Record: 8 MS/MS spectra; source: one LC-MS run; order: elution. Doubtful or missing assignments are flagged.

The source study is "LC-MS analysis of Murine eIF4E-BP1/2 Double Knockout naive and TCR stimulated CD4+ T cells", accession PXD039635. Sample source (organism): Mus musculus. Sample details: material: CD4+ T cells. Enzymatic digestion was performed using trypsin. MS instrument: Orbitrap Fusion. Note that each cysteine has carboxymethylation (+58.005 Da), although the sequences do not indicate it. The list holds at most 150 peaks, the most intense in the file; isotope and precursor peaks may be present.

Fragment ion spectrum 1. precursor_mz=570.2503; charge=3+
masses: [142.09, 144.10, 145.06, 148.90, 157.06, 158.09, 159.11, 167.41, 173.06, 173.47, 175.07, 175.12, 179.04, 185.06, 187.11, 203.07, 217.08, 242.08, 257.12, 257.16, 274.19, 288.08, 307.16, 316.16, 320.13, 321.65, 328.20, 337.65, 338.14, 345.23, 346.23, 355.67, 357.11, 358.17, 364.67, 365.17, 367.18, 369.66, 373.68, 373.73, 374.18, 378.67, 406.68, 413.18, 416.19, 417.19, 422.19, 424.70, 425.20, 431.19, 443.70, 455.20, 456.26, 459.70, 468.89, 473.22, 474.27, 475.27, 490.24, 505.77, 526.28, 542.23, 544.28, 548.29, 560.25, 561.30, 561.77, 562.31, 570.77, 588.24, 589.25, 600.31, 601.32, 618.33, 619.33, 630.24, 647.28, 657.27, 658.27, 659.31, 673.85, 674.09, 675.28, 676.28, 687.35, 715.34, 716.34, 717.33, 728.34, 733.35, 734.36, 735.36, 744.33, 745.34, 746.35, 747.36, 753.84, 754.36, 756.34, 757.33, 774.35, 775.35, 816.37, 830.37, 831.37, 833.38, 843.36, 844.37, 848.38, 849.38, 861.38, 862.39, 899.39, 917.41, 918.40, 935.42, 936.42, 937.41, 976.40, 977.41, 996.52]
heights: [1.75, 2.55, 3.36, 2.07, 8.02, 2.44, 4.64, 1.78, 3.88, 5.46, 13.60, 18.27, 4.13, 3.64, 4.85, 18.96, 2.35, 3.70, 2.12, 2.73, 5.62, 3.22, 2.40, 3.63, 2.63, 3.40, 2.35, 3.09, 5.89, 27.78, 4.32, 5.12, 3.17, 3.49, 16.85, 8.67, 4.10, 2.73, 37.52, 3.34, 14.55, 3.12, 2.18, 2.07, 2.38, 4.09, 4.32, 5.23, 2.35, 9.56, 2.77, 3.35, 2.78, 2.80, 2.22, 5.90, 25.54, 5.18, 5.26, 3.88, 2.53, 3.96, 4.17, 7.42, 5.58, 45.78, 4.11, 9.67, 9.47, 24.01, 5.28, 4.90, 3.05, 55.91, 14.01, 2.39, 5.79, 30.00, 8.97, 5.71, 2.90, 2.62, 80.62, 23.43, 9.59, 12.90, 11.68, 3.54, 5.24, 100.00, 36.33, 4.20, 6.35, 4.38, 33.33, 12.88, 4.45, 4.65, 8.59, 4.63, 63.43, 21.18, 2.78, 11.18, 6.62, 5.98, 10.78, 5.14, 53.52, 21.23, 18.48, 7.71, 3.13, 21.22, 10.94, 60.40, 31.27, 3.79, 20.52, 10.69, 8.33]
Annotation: y1 at 175.12, y2 at 274.19, y3 at 345.23, y4 at 474.27, y5 at 561.30, y6 at 618.33, y7 at 733.35, y7++ at 367.18, y8 at 848.38, y8++ at 424.70, y9 at 935.42, y15++ at 753.84, b2 at 203.07, b4 at 416.19, b5 at 473.22, b6 at 588.24, b7 at 675.28, b7++ at 338.14, b8 at 774.35, b9 at 861.38, b9++ at 431.19, b10 at 976.40, y1-NH3 at 158.09, y2-NH3 at 257.16, y3-NH3 at 328.20, y4-H2O at 456.26, y6-H2O at 600.31, y7-H2O at 715.34, y7-H2O++ at 358.17, y8-H2O at 830.37, y9-H2O at 917.41, y9-NH3++ at 459.70, y14-H2O++ at 716.34, y15-NH3++ at 745.34, b2-H2O at 185.06, b3-H2O at 242.08, b5-H2O at 455.20, b7-H2O at 657.27, b8-H2O at 756.34, b8-H2O++ at 378.67, b9-H2O at 843.36, b9-H2O++ at 422.19, a2 at 175.07, a6 at 560.25, a7 at 647.28, a8 at 746.35, a9 at 833.38, SG internal at 145.06, SV-CO internal at 159.11, GD internal at 173.06, SV internal at 187.11, SE internal at 217.08, DN[+0.9840]G internal at 288.08, y3 iso1 at 346.23, y8++ iso1 at 425.20, y4 iso1 at 475.27, y5 iso1 at 562.31, b6 iso1 at 589.25, y6-H2O iso1 at 601.32, y6 iso1 at 619.33, b7-H2O iso1 at 658.27, b7 iso1 at 676.28, y7 iso1 at 734.36, y7 iso2 at 735.36, a8 iso1 at 747.36, b8 iso1 at 775.35, b9-H2O iso1 at 844.37, y8 iso1 at 849.38, b9 iso1 at 862.39, y9-H2O iso1 at 918.40, y9 iso1 at 936.42, y9 iso2 at 937.41, b10 iso1 at 977.41
Assignment: DSGRGDSVSDN[+0.9840]GSEAVR
Estimated probability: 0.99
Molecular formula: C64H105N23O32; From protein: Programmed cell death protein 4 (Pdcd4, Q61823); Stretches of unproven order: D1-S2, G3-R4

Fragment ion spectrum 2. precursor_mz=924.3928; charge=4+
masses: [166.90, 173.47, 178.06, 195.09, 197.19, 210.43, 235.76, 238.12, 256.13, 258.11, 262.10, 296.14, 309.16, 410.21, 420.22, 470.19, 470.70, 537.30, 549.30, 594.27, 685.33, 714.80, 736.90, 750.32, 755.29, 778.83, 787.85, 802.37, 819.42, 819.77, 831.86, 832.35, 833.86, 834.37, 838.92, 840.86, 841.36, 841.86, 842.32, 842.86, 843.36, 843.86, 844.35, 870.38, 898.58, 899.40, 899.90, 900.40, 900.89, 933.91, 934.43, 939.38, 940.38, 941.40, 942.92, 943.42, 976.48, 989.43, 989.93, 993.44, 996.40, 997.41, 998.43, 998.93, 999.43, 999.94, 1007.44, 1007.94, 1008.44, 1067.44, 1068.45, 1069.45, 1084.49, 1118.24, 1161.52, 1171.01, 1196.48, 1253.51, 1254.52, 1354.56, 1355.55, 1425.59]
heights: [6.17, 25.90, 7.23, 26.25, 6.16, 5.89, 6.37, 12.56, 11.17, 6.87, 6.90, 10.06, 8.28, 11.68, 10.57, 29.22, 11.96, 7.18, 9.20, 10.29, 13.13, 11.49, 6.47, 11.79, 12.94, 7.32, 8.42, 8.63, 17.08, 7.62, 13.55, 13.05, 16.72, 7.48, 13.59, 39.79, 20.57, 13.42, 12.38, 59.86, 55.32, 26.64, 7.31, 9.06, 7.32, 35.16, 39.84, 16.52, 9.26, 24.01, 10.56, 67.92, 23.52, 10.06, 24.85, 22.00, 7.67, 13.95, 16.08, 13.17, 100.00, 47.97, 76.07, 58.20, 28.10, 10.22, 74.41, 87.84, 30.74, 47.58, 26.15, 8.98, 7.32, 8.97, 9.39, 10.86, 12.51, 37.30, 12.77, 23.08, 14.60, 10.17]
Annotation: y4 at 420.22, y7 at 755.29, y8 at 842.32, y9 at 939.38, y9++ at 470.19, y10 at 996.40, y11 at 1067.44, y12 at 1196.48, y13 at 1253.51, y14 at 1354.56, y15 at 1425.59, y18++ at 840.86, b2 at 195.09, b3 at 296.14, b14++ at 714.80, b15++ at 750.32, b16++ at 778.83, b17++ at 842.86, b18++ at 899.40, b19++ at 942.92, b20++ at 1007.44, y18-H2O++ at 831.86, y18-NH3++ at 832.35, b17-H2O++ at 833.86, b19-H2O++ at 933.91, b20-H2O++ at 998.43, b24-H2O++ at 1161.52, PGT-H2O internal at 238.12, PGT internal at 256.13, EAG internal at 258.11, y9++ iso1 at 470.70, b17-H2O++ iso1 at 834.37, y18++ iso1 at 841.36, b17++ iso1 at 843.36, b17++ iso2 at 843.86, b18++ iso1 at 899.90, y9 iso1 at 940.38, b19++ iso1 at 943.42, y10 iso1 at 997.41, b20-H2O++ iso1 at 998.93, b20-H2O++ iso2 at 999.43, b20++ iso1 at 1007.94, b20++ iso2 at 1008.44, y11 iso1 at 1068.45, y11 iso2 at 1069.45, y13 iso1 at 1254.52, y14 iso1 at 1355.55
Assignment: GHTGFSSNSEHGTEAGQISEPGTATGEAGPSCSSASDK via the M+1 peak
Estimated probability: 0.99
Molecular formula: C147H225N45O65S; From protein: Protein phosphatase 1G (Ppm1g, Q61074); Stretches of unproven order: G1-H2, G4-E14, P21-T23, C32-S34, A35-K38

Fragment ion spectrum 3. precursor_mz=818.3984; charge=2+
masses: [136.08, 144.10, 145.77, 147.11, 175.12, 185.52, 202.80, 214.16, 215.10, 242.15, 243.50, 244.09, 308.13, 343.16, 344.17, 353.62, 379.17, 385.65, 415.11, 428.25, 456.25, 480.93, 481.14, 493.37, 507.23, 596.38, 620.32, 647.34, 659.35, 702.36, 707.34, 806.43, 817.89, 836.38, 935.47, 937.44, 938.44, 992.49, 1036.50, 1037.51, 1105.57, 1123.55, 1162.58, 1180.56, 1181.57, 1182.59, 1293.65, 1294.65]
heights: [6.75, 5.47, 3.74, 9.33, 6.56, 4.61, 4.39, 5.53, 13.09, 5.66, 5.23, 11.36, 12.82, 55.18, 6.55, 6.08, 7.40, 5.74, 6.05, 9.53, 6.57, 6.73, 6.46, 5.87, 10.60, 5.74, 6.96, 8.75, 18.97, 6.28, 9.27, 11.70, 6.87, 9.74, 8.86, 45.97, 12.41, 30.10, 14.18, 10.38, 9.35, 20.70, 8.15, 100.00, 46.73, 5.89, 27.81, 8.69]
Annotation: y1 at 147.11, y2 at 308.13, y3 at 379.17, y4 at 507.23, y5 at 620.32, y6 at 707.34, y7 at 836.38, y8 at 937.44, y9 at 1036.50, y10 at 1123.55, y11 at 1180.56, y12 at 1293.65, b2 at 215.10, b3 at 343.16, b4 at 456.25, a4 at 428.25, QI-CO internal at 214.16, QI internal at 242.15, N[+0.9840]Q internal at 244.09, b3 iso1 at 344.17, y8 iso1 at 938.44, y9 iso1 at 1037.51, y11 iso1 at 1181.57, y12 iso1 at 1294.65
Assignment: VN[+0.9840]QIGSVTESLQACK
Estimated probability: 0.50
Other candidates: VN[+0.9840]QIGSVTESIQACK (prob. 0.50)
The sequence fits with Ile and with Leu.

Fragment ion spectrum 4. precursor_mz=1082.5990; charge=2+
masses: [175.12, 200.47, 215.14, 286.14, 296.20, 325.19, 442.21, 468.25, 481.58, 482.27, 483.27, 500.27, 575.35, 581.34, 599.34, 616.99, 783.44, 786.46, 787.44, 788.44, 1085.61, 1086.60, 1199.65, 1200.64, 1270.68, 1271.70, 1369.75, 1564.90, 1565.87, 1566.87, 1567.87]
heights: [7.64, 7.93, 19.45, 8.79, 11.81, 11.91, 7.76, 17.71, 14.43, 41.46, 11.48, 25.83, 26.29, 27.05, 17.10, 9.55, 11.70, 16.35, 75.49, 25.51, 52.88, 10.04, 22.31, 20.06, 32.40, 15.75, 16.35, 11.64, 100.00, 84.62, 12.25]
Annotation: y1 at 175.12, y5 at 575.35, y7 at 787.44, y11 at 1199.65, y12 at 1270.68, y13 at 1369.75, y15 at 1565.87, y15++ at 783.44, b2 at 215.14, b5 at 500.27, b6 at 599.34, b5-H2O at 482.27, b6-H2O at 581.34, LGD internal at 286.14, VPV internal at 296.20, b5-H2O iso1 at 483.27, y7 iso1 at 788.44, y15 iso1 at 1566.87, y15 iso2 at 1567.87
Assignment: TLLGDVPVVADPTVPN[+0.9840]VTVTR
Estimated probability: 0.90
Molecular formula: C96H162N24O32; From protein: Rho GDP-dissociation inhibitor 2 (Arhgdib, Q61599); Stretches of unproven order: T1-L2, L3-D5, P7-V8, D11-V14, P15-N16, V17-T20

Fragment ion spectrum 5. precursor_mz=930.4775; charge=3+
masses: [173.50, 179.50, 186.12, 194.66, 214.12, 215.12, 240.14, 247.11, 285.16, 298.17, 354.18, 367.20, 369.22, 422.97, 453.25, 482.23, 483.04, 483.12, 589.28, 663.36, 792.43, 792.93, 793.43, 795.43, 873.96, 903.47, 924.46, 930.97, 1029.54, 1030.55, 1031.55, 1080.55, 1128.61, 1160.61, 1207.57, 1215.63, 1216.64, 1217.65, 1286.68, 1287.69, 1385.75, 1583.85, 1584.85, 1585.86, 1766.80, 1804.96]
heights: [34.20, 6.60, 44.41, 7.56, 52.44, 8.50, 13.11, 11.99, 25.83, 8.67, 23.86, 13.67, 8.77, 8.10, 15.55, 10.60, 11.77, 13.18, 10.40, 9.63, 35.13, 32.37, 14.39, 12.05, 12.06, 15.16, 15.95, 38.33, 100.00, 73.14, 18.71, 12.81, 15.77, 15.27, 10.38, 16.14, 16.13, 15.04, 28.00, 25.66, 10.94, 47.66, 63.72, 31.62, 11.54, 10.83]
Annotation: y3 at 367.20, y4 at 482.23, y7 at 795.43, y9 at 1029.54, y10 at 1128.61, y11 at 1215.63, y12 at 1286.68, y13 at 1385.75, y15 at 1583.85, y15++ at 792.43, y16++ at 873.96, b2 at 214.12, b3 at 285.16, b4-H2O at 354.18, b5-H2O at 453.25, a2 at 186.12, PTVA internal at 369.22, b2 iso1 at 215.12, y15++ iso1 at 792.93, y15++ iso2 at 793.43, y9 iso1 at 1030.55, y9 iso2 at 1031.55, y11 iso1 at 1216.64, y11 iso2 at 1217.65, y12 iso1 at 1287.69, y15 iso1 at 1584.85, y15 iso2 at 1585.86
Assignment: NVASVCLQIGYPTVASVPHSIIN[+0.9840]GYK
Estimated probability: 0.90
Molecular formula: C125H197N31O39S; From protein: Large ribosomal subunit protein uL10 (Rplp0, P14869); Stretches of unproven order: N1-V2, S4-G10, P12-T13, P18-H19, S20-I22, G24-K26

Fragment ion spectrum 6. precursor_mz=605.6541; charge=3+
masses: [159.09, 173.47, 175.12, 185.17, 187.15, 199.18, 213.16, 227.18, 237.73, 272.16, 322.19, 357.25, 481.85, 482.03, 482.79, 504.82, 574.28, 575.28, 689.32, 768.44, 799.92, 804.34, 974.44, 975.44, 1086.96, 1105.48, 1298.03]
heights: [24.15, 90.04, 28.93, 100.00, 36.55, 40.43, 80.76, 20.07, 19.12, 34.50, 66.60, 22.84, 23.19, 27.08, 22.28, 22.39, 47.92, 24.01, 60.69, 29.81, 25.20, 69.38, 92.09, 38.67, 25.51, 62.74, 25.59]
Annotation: y1 at 175.12, y2 at 322.19, y4 at 574.28, y6 at 804.34, y8 at 974.44, y9 at 1105.48, b2 at 213.16, a2 at 185.17, LL-CO internal at 199.18, LL internal at 227.18, LTG internal at 272.16, y4 iso1 at 575.28, y8 iso1 at 975.44
Assignment: IVLLTGLMGIN[+0.9840]DHDFR
Estimated probability: 0.90
Molecular formula: C81H131N21O24S; Stretches of unproven order: I1-V2, L3-L7, G9-I10, N11-D12, H13-D14

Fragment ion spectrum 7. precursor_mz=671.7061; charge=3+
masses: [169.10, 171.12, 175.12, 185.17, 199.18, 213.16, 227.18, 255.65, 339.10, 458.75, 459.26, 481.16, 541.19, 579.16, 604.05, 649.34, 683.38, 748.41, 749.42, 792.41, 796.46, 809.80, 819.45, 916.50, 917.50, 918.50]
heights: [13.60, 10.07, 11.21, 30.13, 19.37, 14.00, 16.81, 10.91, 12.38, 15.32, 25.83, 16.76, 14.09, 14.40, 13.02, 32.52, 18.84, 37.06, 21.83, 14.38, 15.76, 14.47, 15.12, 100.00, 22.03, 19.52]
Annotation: y1 at 175.12, y5 at 649.34, y6 at 748.41, y7 at 819.45, y8 at 916.50, y8++ at 458.75, b2 at 213.16, b7 at 683.38, b8 at 796.46, a2 at 185.17, PA internal at 169.10, IG internal at 171.12, IL-CO internal at 199.18, IL internal at 227.18, y6 iso1 at 749.42, y8 iso1 at 917.50, y8 iso2 at 918.50
Assignment: LVIGQN[+0.9840]GILSTPAVSCIIR
Estimated probability: 0.85
Other candidates: LVIGQ[+0.9840]NGILSTPAVSCIIR (prob. 0.05)
Molecular formula: C88H153N23O28S; From protein: Phosphoglucomutase-1 (Pgm1, Q9D0F9); Stretches of unproven order: L1-V2, I3-G7, L9-T11, S15-I18

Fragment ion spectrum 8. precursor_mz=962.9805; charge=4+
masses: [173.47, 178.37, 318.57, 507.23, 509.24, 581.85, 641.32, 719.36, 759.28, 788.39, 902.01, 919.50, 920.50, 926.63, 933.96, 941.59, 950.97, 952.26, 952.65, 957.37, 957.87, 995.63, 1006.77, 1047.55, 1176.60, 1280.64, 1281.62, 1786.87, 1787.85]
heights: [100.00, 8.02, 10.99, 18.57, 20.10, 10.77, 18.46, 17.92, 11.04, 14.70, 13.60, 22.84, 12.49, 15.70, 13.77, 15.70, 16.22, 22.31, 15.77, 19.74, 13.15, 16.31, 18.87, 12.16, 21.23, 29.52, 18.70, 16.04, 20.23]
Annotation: y11 at 1280.64, y15 at 1786.87, b4 at 509.24, b8 at 919.50, b9 at 1047.55, b10 at 1176.60, b7-H2O at 788.39, PFFD internal at 507.23, b8 iso1 at 920.50
Assignment: HLEEPLSLQELDTSSGVLLPFFDPDTNIVYLCGK via the M+1 peak
Estimated probability: 0.45
Other candidates: HLEEPLSLQELDTSSGVLLPFFDPDTN[+0.9840]IVYLCGK (prob. 0.10); anything else (prob. 0.45)
The extra dalton could be deamidation or an isotope peak.